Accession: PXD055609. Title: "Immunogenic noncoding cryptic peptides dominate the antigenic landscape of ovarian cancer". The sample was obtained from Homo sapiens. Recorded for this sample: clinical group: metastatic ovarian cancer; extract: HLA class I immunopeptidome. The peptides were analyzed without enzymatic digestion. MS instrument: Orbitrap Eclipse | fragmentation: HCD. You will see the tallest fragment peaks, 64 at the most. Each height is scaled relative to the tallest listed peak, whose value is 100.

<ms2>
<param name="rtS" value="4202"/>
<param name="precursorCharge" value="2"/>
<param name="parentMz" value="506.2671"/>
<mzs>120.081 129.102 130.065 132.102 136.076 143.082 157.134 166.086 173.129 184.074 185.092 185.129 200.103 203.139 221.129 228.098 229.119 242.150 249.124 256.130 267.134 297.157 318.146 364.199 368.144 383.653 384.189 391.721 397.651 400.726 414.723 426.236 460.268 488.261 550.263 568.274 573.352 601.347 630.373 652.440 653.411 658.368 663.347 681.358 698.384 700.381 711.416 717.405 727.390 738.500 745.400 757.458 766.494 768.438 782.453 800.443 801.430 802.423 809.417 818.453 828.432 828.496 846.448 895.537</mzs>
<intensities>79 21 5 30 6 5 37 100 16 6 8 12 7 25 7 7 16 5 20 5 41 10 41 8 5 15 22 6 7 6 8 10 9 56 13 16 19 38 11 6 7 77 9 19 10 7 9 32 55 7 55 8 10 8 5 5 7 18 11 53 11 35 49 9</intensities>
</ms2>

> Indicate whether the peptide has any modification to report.
Modifications to report: none.

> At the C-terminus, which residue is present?
F, phenylalanine.

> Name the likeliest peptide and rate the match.
1) RPSFLGSTF: 0.99

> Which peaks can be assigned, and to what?
y1 166.09, F immonium 120.08, b6 658.37, b4 488.26, b7-H2O 727.39, b7 745.40, a8 818.45, b8 846.45, y2 267.13, b5 601.35, a7 717.41, y2-H2O 249.12, a5 573.35, b8-H2O 828.43, a6 630.37, a4 460.27, internal PS 185.09, b8-H2O 2+ 414.72, b7-H2O 2+ 364.20

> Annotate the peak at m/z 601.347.
Ion: b5. m/z: 601.347. Corresponds to the first 5 residues (RPSFL), charge 1+.

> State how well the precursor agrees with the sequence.
Against the calculated m/z of 506.2665, the error is +1.1 ppm.

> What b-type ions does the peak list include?
b4, b5, b6, b7 and b8.